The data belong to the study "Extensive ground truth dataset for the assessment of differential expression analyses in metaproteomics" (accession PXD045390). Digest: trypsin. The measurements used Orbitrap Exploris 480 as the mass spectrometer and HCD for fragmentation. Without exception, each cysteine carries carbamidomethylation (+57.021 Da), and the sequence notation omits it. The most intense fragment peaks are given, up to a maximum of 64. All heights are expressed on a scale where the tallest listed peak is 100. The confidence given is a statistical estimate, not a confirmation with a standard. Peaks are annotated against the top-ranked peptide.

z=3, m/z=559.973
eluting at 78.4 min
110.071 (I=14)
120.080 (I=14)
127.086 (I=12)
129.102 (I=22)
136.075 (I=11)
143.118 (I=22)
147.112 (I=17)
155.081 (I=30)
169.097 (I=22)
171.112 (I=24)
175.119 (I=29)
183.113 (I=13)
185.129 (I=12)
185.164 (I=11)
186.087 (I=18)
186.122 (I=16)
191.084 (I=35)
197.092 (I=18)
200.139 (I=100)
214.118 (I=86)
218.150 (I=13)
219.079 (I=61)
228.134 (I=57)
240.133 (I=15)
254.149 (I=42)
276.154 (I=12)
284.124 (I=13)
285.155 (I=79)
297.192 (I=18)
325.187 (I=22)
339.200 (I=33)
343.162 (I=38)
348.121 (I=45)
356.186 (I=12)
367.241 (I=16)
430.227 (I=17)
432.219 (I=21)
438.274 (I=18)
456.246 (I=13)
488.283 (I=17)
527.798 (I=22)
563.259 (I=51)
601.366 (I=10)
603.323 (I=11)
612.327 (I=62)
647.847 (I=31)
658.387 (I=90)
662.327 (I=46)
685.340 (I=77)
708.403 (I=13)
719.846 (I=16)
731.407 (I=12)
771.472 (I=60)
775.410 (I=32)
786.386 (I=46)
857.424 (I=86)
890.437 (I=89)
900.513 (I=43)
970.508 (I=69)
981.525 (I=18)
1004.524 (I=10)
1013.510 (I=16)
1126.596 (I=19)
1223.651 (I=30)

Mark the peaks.
b2 (214.118); y7 (857.424); b3 (285.155); y5 (685.340); y8 (970.508); y11(2+) (612.327); y6 (786.386); int PGV (254.149); int AVAP (339.200); y12(2+) (647.847); y11 (1223.651); y1 (175.119); int VAPG (325.187); y10 (1126.596); b2-NH3 (197.092); a2 (186.122); immonium F (120.080); immonium H (110.071); b8 (708.403); y11-H2O(2+) (603.323)

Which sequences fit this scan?
VNAVAPGVIATPFHER (prob. 99%)
Likely co-fragmented peptide: NLDLVMGAER, charge 2, m/z 559.29; its peaks: b2 (228.134); b3 (343.162); y4 (432.219); b4 (456.246); y5 (563.259); y6 (662.327); y7 (775.410); y8 (890.437)